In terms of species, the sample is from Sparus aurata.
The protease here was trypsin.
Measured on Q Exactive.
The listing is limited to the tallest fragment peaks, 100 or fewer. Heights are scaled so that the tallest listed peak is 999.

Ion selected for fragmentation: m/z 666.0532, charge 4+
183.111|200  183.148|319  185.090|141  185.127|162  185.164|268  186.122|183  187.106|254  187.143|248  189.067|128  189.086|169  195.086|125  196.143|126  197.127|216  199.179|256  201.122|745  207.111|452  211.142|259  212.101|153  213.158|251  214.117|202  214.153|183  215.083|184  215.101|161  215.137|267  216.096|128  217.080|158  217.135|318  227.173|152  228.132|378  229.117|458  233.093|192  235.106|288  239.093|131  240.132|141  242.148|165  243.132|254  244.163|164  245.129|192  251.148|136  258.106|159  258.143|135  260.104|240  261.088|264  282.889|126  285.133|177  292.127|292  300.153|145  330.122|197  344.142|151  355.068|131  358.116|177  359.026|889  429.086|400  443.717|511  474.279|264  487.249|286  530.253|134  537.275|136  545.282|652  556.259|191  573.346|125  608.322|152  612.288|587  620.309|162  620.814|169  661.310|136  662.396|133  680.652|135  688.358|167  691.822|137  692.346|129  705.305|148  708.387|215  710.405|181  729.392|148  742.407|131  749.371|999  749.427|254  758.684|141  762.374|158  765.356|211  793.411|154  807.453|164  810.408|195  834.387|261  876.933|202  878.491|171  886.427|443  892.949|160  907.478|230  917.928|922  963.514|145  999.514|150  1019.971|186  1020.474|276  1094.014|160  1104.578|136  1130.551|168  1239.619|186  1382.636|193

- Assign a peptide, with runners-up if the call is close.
  AGMESFGFPAHFHDMLHGFPIC[+57.0215]R [99%]

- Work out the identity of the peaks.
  {"260.104": "b3", "292.127": "int. SFG", "443.717": "y7 2+", "545.282": "y4", "556.259": "y13 3+", "612.288": "y15 3+", "661.310": "y16 3+", "691.822": "y11 2+", "692.346": "y5", "705.305": "int. PAHFHD", "749.371": "y6", "765.356": "y12 2+", "886.427": "y7", "917.928": "y15 2+", "999.514": "y8", "1019.971": "y17 2+", "1020.474": "y17 2+ 13C", "1130.551": "y9", "1382.636": "y11"}

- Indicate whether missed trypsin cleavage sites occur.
  None were missed.

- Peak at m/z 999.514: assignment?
  m/z 999.514 represents y8, namely the last 8 residues (LHGFPICR), charge 1+.

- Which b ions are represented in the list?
  b3.

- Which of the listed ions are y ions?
  y4, y5, y6, y7, y8, y9, y11, y12, y13, y15, y16 and y17.